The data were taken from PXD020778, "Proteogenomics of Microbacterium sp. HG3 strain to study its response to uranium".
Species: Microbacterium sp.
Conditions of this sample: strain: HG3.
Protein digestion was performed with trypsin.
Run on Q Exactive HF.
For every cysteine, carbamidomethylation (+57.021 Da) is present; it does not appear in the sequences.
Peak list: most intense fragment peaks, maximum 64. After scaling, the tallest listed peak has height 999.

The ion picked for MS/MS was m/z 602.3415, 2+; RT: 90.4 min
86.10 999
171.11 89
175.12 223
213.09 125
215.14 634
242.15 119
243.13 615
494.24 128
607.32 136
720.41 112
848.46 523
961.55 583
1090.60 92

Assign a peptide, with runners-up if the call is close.
IELGALLTMSR
Estimated probability: 0.99
Could also be: -

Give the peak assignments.
175.12 y1, 494.24 y4, 607.32 y5, 720.41 y6, 961.55 y9, 1090.60 y10, 243.13 b2, 215.14 a2, 171.11 internal LG, 242.15 internal LGA, 86.10 immonium L/I

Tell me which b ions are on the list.
b2.